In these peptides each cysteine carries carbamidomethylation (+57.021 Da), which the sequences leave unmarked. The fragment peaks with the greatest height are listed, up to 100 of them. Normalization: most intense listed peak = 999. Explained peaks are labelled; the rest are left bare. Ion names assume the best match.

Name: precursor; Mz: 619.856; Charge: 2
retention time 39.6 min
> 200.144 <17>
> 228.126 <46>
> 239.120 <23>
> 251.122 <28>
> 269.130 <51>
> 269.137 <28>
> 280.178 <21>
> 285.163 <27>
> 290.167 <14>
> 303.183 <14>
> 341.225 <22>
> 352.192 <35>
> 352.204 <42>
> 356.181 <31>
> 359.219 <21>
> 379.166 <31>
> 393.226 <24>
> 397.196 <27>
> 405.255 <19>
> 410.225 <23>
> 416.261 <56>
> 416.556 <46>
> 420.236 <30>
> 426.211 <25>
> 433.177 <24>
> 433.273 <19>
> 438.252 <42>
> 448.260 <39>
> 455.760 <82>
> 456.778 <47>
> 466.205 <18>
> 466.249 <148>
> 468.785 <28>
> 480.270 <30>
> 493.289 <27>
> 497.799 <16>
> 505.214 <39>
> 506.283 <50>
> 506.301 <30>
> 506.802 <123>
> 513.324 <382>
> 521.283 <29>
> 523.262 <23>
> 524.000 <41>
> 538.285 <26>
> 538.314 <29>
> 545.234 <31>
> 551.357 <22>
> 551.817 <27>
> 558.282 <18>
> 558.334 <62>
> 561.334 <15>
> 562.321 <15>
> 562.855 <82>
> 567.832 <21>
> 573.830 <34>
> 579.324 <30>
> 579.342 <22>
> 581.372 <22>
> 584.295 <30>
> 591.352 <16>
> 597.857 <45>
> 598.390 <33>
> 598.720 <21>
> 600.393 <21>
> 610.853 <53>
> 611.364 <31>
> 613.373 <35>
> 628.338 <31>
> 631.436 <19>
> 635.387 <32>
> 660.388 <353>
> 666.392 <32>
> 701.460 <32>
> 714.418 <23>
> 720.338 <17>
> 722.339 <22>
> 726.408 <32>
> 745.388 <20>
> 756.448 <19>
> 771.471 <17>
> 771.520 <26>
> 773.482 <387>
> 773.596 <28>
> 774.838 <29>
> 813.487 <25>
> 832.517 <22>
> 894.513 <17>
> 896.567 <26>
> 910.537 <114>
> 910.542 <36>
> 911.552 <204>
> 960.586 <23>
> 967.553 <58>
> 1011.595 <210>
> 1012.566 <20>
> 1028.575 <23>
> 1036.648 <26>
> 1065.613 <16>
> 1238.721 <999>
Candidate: none found
Observed mass: 1237.697 Da

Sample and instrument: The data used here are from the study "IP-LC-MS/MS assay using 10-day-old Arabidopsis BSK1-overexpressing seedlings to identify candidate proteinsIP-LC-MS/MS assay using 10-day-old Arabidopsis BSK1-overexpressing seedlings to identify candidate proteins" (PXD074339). The sample was taken from Arabidopsis thaliana. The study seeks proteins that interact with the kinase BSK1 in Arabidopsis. The sample: material: seedlings; time: 10 days; extract: anti-GFP immunoprecipitation. Peptides were produced with trypsin as the protease. Recorded with CID fragmentation (instrument: timsTOF Pro).